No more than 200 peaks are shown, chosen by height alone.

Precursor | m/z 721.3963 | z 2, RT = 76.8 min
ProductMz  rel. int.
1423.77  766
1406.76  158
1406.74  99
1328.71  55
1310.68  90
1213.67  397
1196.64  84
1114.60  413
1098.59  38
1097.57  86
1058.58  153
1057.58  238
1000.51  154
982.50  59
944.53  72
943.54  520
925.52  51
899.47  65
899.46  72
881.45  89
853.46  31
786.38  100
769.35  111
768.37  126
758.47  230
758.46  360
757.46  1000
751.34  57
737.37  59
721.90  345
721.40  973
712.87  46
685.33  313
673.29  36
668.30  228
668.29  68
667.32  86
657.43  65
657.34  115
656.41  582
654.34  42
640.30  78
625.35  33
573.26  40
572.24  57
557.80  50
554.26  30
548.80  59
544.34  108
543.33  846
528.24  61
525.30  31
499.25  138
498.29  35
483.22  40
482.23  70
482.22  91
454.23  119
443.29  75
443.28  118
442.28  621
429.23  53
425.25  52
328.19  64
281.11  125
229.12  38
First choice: IDVGNWTITPGIR
Estimated confidence: 99%
Calculated mass: 1440.7725 Da
Error: +3.8 ppm
Explained intensity: 75%
Measured neutral mass: 1440.778 Da
Order taken from the database: G11-R13
Explained peaks: 229.12 is b2; 328.19 is b3; 425.25 is y4-NH3; 442.28 is y4; 443.28 is y4 isotope; 482.22 is b5-NH3; 499.25 is b5; 543.33 is y5; 548.80 is y10-H2O 2+; 557.80 is y10 2+; 656.41 is y6; 667.32 is b6-H2O; 668.30 is b6-NH3; 685.33 is b6; 721.40 is prec 2+; 721.90 is prec 2+ isotope; 757.46 is y7; 758.46 is y7 isotope; 768.37 is b7-H2O; 769.35 is b7-NH3; 786.38 is b7; 881.45 is b8-H2O; 899.46 is b8; 925.52 is y8-H2O; 943.54 is y8; 982.50 is b9-H2O; 1000.51 is b9; 1057.58 is y9; 1058.58 is y9 isotope; 1097.57 is b10; 1114.60 is y10; 1196.64 is y11-NH3; 1213.67 is y11; 1310.68 is y12-H2O; 1328.71 is y12

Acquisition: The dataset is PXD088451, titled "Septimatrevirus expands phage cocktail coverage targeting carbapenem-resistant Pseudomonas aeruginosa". Septimatrevirus and Pbunavirus phages were isolated and characterized for host range against carbapenem-resistant Pseudomonas aeruginosa, cytotoxicity and cocktail stability. Proteomics was used to characterize a purified phage preparation (virion proteins); a single run is deposited. Enzyme: trypsin. Instrument used: timsTOF HT.